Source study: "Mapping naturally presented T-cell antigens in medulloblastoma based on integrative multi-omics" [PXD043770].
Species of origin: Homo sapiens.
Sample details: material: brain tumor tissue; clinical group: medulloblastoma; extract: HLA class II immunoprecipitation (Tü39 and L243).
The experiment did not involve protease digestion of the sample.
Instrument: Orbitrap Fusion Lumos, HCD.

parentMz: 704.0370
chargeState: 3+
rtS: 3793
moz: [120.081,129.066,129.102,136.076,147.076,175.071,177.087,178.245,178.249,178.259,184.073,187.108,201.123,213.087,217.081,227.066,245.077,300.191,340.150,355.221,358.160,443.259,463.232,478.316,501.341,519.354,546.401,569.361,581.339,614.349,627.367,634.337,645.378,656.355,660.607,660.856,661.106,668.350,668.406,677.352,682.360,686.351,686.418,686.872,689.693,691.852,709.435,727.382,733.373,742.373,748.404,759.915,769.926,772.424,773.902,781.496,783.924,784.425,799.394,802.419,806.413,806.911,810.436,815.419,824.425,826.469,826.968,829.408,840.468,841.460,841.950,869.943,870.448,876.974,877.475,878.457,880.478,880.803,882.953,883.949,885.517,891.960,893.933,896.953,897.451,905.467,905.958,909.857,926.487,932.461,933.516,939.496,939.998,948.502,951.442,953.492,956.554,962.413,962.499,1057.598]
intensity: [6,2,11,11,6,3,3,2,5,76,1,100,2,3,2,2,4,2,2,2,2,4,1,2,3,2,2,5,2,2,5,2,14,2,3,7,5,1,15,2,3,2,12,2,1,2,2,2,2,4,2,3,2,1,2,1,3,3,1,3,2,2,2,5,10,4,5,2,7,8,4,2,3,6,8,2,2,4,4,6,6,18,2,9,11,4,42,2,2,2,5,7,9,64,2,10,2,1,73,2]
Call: EDIAYQLSRSRNITYLPA (confidence 0.90)
Mods: none; Theoretical neutral mass: 2109.0855 Da; Bond coverage: 8 of 17; Protein: Prohibitin 1 (PHB1, P35232); Organism: Homo sapiens; Stretches of unproven order: E1-D2, Q6-I13, P17-A18
Peak annotations:
- 187.108: y2
- 300.191: y3
- 759.915: y13^2
- 841.460: y14^2
- 876.974: y15^2
- 933.516: y16^2
- 245.077: b2
- 358.160: b3
- 773.902: b13^2
- 824.425: b14^2
- 905.958: b15^2
- 962.499: b16^2
- 227.066: b2-H2O
- 340.150: b3-H2O
- 815.419: b14-H2O^2
- 896.953: b15-H2O^2
- 897.451: b15-NH3^2
- 953.492: b16-H2O^2
- 217.081: a2
- 201.123: internal LS
- 136.076: Y immonium
- 877.475: y15^2 isotope